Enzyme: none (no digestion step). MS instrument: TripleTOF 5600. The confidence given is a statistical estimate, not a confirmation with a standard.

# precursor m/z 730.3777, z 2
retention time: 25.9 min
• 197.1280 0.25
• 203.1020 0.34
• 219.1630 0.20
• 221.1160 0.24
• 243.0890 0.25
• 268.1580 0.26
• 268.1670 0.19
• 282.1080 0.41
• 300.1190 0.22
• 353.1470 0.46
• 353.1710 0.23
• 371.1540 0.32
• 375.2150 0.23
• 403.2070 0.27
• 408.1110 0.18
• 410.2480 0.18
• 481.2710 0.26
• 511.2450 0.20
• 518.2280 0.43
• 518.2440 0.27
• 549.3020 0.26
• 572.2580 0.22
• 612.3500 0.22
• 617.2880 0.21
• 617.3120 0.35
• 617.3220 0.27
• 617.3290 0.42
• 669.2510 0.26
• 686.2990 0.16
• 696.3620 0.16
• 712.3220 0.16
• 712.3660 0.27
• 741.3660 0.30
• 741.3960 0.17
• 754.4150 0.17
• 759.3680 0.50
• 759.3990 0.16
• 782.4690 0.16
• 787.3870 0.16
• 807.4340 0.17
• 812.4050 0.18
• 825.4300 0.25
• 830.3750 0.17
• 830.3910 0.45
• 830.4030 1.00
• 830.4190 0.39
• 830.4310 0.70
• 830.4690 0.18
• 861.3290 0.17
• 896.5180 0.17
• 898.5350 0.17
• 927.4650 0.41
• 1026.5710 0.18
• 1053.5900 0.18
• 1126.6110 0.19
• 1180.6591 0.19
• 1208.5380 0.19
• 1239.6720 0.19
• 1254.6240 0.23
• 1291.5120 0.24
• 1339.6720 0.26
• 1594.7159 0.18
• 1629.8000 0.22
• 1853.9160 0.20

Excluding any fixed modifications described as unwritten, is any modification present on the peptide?
No modification to report.

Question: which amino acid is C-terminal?
Threonine [T].

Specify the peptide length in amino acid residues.
Residues: 16.

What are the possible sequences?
{"DPSAFVAAAPVAAATT": "99%"}

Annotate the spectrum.
y2-H2O+ at 203.10, y2+ at 221.12, internal APV at 268.17, b3-H2O+ at 282.11, b3+ at 300.12, b4-H2O+ at 353.15, b4+ at 371.15, b5+ at 518.23, b6+ at 617.29, b8-H2O+ at 741.37, y9-H2O+ at 754.42, b8+ at 759.37, b9-H2O+ at 812.41, y10-H2O+ at 825.43, b9+ at 830.40, b10+ at 927.47

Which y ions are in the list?
y2.